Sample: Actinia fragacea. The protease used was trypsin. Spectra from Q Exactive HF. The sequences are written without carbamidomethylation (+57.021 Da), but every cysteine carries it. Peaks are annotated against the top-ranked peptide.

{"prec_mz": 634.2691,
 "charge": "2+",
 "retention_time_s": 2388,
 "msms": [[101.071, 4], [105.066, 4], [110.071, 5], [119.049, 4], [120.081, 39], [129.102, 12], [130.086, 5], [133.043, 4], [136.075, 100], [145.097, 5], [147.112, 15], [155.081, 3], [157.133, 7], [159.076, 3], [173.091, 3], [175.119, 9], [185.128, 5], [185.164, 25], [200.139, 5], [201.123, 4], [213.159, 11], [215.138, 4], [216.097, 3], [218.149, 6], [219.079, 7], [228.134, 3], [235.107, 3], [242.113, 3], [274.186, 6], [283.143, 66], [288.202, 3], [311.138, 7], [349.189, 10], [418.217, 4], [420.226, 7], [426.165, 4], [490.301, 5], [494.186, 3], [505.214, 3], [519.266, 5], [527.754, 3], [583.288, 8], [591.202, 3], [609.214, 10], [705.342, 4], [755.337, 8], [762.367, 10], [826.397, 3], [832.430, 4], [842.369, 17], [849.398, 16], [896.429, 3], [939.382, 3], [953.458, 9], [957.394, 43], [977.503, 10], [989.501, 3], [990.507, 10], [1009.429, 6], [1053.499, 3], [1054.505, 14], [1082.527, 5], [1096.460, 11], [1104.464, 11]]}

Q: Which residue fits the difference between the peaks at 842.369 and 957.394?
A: They sit 115.025 apart, and that matches aspartate (D) (residue mass 115.027).

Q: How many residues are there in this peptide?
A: 11 amino acid residues.

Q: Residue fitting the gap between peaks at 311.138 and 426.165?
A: Measured gap 115.027 versus residue mass 115.027: a match to aspartate (D).

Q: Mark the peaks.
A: 120.081 immonium F, 129.102 y1-H2O, 130.086 y1-NH3, 136.075 immonium Y, 147.112 y1, 200.139 y2-H2O, 201.123 y2-NH3, 218.149 y2, 235.107 internal YA, 283.143 a2, 311.138 b2, 349.189 y3, 420.226 y4, 426.165 b3, 583.288 y5, 755.337 y7, 842.369 y8, 939.382 y9-H2O, 957.394 y9, 1104.464 y10

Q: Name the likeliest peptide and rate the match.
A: {"YFDSGDYAMAK": "confident, 99%"}

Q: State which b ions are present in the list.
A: b2 and b3.

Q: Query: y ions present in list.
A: y1, y2, y3, y4, y5, y7, y8, y9 and y10.

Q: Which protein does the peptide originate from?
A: Alpha-endosulfine-like (LOC116300093, A0A6P8IBL8, Actinia tenebrosa), residues 45 to 55.